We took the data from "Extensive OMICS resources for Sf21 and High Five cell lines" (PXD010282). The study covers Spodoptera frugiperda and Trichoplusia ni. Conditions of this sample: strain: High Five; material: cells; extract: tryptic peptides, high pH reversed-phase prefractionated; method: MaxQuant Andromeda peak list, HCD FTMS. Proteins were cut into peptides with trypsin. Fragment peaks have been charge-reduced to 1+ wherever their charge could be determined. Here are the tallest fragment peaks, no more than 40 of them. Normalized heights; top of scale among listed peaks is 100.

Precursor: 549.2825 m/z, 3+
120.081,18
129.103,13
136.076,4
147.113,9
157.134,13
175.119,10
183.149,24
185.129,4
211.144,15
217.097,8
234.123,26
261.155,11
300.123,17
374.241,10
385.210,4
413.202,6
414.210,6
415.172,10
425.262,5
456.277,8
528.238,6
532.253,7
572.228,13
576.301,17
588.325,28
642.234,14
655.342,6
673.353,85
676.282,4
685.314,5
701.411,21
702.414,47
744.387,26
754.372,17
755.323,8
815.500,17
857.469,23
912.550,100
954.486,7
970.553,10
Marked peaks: 120.081 is Imm-F, 129.103 is y(1)-H2O, 136.076 is Imm-Y, 147.113 is y(1), 234.123 is a(2), 261.155 is y(2), 374.241 is y(3), 413.202 is int PSDL, 414.210 is int YHI, 415.172 is int NYH, 576.301 is y(5), 655.342 is y(6)-H2O, 673.353 is y(6), 676.282 is b(5), 744.387 is y(7), 857.469 is y(8), 970.553 is y(9)
Best hit: NFNYHILAPSDLNK
Confidence: very strong, 99%
Mods: none
Chemical formula: C75H112N20O22
Theoretical neutral mass: 1644.8260 Da
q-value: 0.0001
Precursor neutral mass: 1644.826 Da
Stretches of unproven order: N1-H5, S10-D11